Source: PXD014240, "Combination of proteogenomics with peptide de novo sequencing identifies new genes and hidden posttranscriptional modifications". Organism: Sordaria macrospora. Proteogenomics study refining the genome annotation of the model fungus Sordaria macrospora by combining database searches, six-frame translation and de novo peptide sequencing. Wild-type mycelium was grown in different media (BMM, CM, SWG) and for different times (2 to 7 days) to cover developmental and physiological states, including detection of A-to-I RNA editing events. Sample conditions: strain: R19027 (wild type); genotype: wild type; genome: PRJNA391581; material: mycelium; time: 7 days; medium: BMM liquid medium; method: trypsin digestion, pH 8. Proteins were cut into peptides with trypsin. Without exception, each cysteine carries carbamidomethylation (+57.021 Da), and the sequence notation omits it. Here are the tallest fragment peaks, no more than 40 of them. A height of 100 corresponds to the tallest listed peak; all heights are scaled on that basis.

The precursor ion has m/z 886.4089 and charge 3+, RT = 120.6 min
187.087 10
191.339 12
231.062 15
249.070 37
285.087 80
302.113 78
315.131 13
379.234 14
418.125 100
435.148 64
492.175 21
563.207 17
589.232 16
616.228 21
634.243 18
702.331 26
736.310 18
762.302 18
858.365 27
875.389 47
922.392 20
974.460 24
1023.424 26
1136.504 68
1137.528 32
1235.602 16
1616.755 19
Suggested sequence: M[Oxidation]TNEAAQLVITWFKDETDIWDD (prob. 0.90)
Modified residues: oxidation on M1 | Calculated mass: 2656.2003 Da | Share of listed intensity explained: 36% | Backbone bonds with an ion: 8 of 21 | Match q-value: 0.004 | Residues whose order the peaks leave open: M1-E4, I10-I19
Fragment matches:
y(2)-18	231.062
y(2)	249.070
y(3)	435.148
b(4)	492.175
b(5)	563.207
b(6)-18	616.228
b(6)	634.243
b(7)	762.302
b(8)-17	858.365
b(8)	875.389
b(9)	974.460